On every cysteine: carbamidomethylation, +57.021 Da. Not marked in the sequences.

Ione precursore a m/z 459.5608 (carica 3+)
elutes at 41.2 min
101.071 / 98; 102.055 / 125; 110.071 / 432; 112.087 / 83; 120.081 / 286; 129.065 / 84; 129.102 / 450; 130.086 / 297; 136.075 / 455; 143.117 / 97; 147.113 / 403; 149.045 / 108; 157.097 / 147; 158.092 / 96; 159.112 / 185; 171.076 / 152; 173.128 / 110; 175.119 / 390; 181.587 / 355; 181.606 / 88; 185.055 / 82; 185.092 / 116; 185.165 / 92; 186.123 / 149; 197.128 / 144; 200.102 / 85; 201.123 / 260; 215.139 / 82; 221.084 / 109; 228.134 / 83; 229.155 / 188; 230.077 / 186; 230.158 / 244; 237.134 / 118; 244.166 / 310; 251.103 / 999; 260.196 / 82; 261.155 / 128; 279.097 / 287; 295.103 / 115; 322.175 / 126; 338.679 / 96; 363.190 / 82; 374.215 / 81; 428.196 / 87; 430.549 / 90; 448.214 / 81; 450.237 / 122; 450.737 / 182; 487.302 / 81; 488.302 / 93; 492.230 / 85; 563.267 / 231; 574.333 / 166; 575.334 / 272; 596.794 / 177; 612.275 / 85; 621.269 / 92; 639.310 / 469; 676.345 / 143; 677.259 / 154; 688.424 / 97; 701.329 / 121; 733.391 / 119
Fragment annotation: 147.11 [y1 +K] | 363.19 [y3 +SE] | 492.23 [y4 +E] | 563.27 [y5 +A] | 676.35 [y6 +L] | 338.68 [y6++] | 639.31 [y11++] | 237.13 [b2 +VH] | 701.33 [b6] | 129.10 [y1-H2O] | 130.09 [y1-NH3] | 612.28 [b5-H2O] | 102.06 [imm(E)] | 110.07 [imm(H)] | 136.08 [imm(Y)]
Call: VHYETALAESEK - 99%
Chemical formula: C60H93N15O22
Theoretical neutral mass: 1375.6620 Da
Error: -1.0 ppm
Bond coverage: 7 of 11
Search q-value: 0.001
Protein's organism: Homo sapiens
Precursor neutral mass: 1375.661 Da
Stretches of unproven order: Y3-A6, S10-E11

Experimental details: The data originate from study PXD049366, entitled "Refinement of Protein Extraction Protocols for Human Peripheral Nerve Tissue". In terms of species, the sample is from Homo sapiens. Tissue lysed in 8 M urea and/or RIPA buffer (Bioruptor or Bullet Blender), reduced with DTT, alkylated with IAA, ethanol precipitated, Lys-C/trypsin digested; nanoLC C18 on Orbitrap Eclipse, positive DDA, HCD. Conditions of this sample: material: sural nerve tissue, fresh frozen; extract: RIPA buffer then 8 M urea, Bullet Blender; dose: 4700 µg tissue. Digestion protease: trypsin. Instrument used: Orbitrap Eclipse. Fragmentation used: HCD.